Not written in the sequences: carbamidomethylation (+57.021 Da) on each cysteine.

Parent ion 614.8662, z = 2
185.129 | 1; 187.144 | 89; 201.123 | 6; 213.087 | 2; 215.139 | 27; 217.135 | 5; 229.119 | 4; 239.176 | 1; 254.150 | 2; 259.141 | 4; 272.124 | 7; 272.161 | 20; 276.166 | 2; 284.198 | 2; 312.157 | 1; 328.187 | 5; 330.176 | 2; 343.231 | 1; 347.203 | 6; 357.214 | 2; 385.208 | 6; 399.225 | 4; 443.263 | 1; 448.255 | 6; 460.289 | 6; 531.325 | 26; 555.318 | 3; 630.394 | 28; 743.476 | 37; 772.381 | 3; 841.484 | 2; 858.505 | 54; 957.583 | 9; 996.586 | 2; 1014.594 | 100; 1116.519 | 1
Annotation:
- AL internal, 185.13
- a2, 187.14
- DL-CO internal, 201.12
- b2, 215.14
- DL internal, 229.12
- b3-H2O, 254.15
- y2-NH3, 259.14
- GVD internal, 272.12
- b3, 272.16
- y2, 276.17
- LVA internal, 284.20
- VDL internal, 328.19
- y3-NH3, 330.18
- y3, 347.20
- ALAT internal, 357.21
- LGVD internal, 385.21
- DLVA internal, 399.23
- y4-NH3, 443.26
- y4, 460.29
- y5, 531.33
- y6, 630.39
- y7, 743.48
- y8-NH3, 841.48
- y8, 858.51
- y10-H2O, 996.59
- y10, 1014.59
Potential peptides:
#1 TLGVDLVALATR - 0.99
Mods: none
Backbone bonds with an ion: 9 of 11
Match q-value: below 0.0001
Organism: Homo sapiens

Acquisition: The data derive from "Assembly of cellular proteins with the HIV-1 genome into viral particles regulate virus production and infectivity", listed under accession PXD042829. The sample analysed here came from Homo sapiens. Sample conditions: strain: SupT1; material: whole-cell lysate; dataset: whole-cell proteome. The proteins underwent trypsin digestion. Instrument = Q Exactive. The peak lists were processed by MaxQuant, which moves fragments of known charge to their 1+ m/z.